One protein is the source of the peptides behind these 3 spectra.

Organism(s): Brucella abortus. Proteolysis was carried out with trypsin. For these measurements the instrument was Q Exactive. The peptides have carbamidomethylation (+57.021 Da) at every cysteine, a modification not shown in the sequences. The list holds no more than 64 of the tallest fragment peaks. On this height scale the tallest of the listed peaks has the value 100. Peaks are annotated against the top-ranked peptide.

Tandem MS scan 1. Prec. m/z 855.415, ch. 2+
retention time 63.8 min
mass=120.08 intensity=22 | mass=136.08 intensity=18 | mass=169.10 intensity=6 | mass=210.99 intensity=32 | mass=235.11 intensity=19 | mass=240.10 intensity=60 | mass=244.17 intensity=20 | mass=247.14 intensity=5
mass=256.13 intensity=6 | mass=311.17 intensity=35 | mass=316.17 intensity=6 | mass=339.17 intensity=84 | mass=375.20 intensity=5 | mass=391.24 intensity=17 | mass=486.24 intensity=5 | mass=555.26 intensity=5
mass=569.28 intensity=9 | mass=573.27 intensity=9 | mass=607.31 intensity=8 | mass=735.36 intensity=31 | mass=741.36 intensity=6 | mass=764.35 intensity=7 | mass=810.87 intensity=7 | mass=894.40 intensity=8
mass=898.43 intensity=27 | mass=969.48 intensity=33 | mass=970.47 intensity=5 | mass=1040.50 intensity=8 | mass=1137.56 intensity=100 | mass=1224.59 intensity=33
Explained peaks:
Imm-F	120.08
Imm-Y	136.08
int(PA)	169.10
int(FS)	235.11
y2+	244.17
int(VF)	247.14
int(SPA)	256.13
a3+	311.17
b3+	339.17
int(QVF)	375.20
y3+	391.24
b4+	486.24
b5-H2O+	555.26
y11++	569.28
b5+	573.27
y5+	607.31
y7+	735.36
b7+	741.36
y8+	898.43
y9+	969.48
y10+	1040.50
y11+	1137.56
y12+	1224.59
Proposed peptide: (pyro)-QQVFSPAAYGASEFPK
How sure: almost certain, 99%
Other candidates: -

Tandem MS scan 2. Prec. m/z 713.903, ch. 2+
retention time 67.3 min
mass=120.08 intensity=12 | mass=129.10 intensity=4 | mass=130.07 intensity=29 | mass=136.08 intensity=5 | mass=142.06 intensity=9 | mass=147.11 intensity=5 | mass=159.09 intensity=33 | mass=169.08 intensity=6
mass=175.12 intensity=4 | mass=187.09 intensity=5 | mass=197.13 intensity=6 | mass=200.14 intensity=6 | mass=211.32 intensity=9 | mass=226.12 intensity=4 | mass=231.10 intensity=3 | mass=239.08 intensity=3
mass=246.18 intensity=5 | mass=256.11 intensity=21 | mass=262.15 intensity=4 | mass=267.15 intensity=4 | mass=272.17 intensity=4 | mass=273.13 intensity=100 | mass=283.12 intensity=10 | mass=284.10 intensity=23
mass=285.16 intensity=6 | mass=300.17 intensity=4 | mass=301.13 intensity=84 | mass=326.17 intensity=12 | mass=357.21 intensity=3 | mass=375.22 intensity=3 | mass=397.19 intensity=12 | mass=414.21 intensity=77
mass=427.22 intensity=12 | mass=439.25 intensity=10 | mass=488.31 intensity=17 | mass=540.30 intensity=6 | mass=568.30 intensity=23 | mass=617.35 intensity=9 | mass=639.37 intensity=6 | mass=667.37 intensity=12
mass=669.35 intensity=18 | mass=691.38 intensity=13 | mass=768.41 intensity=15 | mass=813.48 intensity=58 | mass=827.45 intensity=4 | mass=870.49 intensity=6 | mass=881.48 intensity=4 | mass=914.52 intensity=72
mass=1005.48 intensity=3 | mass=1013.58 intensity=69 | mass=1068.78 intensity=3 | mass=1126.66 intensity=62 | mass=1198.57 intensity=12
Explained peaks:
y1-H2O+	129.10
y1+	147.11
Imm-W	159.09
int(PV)	197.13
y2+	246.18
a2+	273.13
b2-H2O+	283.12
b2-NH3+	284.10
int(WL)	300.17
b2+	301.13
int(PVE)	326.17
y3-H2O+	357.21
y3+	375.22
b3-NH3+	397.19
b3+	414.21
int(TPVE)	427.22
int(PVEL)	439.25
y4+	488.31
int(PVELE)	568.30
y5+	617.35
int(PVELEV)	667.37
y7+	813.48
y8+	914.52
y9+	1013.58
y10+	1126.66
Proposed peptide: NWLVTPVELEVK
How sure: almost certain, 99%
Other candidates: -

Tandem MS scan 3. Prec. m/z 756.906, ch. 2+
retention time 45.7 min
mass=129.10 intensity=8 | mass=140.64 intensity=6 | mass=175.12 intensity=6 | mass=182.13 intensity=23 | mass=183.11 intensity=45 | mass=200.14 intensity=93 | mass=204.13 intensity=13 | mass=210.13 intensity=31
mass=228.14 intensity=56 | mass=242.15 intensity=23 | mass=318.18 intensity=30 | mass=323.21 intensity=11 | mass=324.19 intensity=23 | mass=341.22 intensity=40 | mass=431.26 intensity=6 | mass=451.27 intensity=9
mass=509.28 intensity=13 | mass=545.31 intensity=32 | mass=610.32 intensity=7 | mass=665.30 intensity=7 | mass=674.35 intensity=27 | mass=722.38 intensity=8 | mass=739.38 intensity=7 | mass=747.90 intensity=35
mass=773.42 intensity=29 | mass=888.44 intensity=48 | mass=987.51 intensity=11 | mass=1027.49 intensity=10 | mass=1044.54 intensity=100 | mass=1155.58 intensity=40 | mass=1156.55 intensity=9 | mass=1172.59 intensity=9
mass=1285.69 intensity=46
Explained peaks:
y1-H2O+	129.10
a2+	200.14
y2+	204.13
b2-H2O+	210.13
b2+	228.14
int(LQ)	242.15
y3+	318.18
b3-H2O+	323.21
b3-NH3+	324.19
b3+	341.22
y4+	431.26
b4-H2O+	451.27
b5-NH3+	509.28
y5+	545.31
y6+	674.35
precursor-H2O++	747.90
y7+	773.42
y8+	888.44
y9+	987.51
y10+	1044.54
y11+	1172.59
y12+	1285.69
Proposed peptide: QVLQGVDVENLNGK
How sure: almost certain, 99%
Other candidates: -

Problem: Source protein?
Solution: DUF2291 domain-containing protein (BruAb2_0370, Q578Y3).

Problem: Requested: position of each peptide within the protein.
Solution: QQVFSPAAYGASEFPK (51-66), QVLQGVDVENLNGK (179-192), NWLVTPVELEVK (207-218).

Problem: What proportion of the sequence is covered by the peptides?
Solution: The peptides cover 42 of the 218 residues, i.e. 19%.